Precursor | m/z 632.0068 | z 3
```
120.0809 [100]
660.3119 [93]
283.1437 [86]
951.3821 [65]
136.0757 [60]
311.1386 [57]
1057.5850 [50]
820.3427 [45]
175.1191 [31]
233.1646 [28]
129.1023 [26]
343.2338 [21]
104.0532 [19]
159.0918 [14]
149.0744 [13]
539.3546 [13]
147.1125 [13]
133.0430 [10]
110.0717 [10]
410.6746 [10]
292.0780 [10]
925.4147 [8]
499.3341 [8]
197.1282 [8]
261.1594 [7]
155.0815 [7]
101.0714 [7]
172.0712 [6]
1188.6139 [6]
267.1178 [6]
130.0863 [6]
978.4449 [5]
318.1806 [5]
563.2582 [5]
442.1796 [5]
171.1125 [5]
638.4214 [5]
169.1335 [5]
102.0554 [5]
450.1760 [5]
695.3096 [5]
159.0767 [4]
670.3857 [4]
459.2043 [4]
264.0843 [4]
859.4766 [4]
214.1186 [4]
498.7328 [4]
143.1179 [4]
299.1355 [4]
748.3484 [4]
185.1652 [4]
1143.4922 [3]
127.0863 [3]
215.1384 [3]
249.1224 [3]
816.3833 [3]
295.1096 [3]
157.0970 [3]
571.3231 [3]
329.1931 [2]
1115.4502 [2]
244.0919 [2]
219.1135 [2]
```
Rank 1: AAAHESGAFTAEIVPVPVK
P(correct): 90%
Monoisotopic mass: 1892.9996 Da; Error: -0.5 ppm; Intensity explained: 23%; Backbone bonds with an ion: 6 of 18; Precursor neutral mass: 1892.999 Da; Specificity: one end was not made by the enzyme; Stretches of unproven order: H4-A8, F9-I13, P15-V16, P17-V18
Peak annotations: [(147.11, "y1"), (343.23, "y3"), (539.35, "y5"), (638.42, "y6"), (214.12, "b3"), (695.31, "b8"), (129.10, "y1-H2O"), (130.09, "y1-NH3"), (925.41, "b10-H2O"), (498.73, "b11-H2O^2+"), (102.06, "E immonium"), (110.07, "H immonium"), (120.08, "F immonium")]

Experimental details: The sample under study is from Nematostella vectensis. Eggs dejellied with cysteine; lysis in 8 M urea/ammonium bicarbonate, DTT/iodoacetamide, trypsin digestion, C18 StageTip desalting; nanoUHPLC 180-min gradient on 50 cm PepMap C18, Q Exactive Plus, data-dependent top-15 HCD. Digestion enzyme: trypsin. Charge deconvolution was applied to those fragments whose charge was readable.